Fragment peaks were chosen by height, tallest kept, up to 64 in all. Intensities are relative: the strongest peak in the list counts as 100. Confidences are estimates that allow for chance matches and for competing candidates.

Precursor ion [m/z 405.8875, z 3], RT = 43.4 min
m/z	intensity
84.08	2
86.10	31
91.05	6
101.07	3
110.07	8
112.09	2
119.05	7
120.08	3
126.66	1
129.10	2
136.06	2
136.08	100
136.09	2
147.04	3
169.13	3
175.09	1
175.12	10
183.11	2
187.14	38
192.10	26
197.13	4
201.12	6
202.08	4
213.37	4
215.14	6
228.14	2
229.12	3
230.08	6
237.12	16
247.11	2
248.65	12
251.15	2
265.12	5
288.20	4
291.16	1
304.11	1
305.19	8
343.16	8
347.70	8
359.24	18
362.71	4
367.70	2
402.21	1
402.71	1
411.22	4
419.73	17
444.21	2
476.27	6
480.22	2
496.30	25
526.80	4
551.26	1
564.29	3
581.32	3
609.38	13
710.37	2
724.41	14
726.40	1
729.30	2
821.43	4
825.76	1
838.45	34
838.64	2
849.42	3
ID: YTINDLHALR [99%]
Mods: none; Theoretical neutral mass: 1214.6408 Da; Backbone bonds with an ion: 9 of 9; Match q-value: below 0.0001
Peak annotations:
84.08	2	unknown
86.10	31	imm L/I
91.05	6	unknown
101.07	3	unknown
110.07	8	imm H
112.09	2	imm R-NH3
119.05	7	unknown
120.08	3	unknown
126.66	1	unknown
129.10	2	unknown
136.06	2	unknown
136.08	100	imm Y
136.09	2	y2-NH3^2
147.04	3	unknown
169.13	3	unknown
175.09	1	unknown
175.12	10	y1
183.11	2	unknown
187.14	38	int(TI-CO)
192.10	26	unknown
197.13	4	int(TI-H2O)
201.12	6	int(DL-CO)
202.08	4	unknown
213.37	4	unknown
215.14	6	int(TI)
228.14	2	int(IN)
229.12	3	int(DL)
230.08	6	int(ND)
237.12	16	a2
247.11	2	b2-H2O
248.65	12	y4^2
251.15	2	int(LH)
265.12	5	b2
288.20	4	y2
291.16	1	unknown
304.11	1	unknown
305.19	8	y5^2
343.16	8	int(IND)
347.70	8	unknown
359.24	18	y3
362.71	4	y6^2
367.70	2	unknown
402.21	1	unknown
402.71	1	unknown
411.22	4	y7-NH3^2
419.73	17	y7^2
444.21	2	int(TIND)
476.27	6	y8^2
480.22	2	int(NDLH)
496.30	25	y4
526.80	4	y9^2
551.26	1	unknown
564.29	3	unknown
581.32	3	unknown
609.38	13	y5
710.37	2	unknown
724.41	14	y6
726.40	1	unknown
729.30	2	unknown
821.43	4	y7-NH3
825.76	1	unknown
838.45	34	y7
838.64	2	unknown
849.42	3	unknown

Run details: Origin (species): Maribacter sp. MAR_2009_72. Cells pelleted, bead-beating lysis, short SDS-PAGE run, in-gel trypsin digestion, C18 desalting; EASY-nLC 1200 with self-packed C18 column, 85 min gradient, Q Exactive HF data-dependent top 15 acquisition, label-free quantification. Sample details: strain: MAR_2009_72 (DSM 29384); material: cells; medium: HaHa_100V with 0.3 g/L casamino acids; treatment: galactose; dose: 2 g/L; time: harvest at OD600 0.25. Proteins were cut into peptides with trypsin. Precursors were fragmented using HCD; instrument: Q Exactive HF.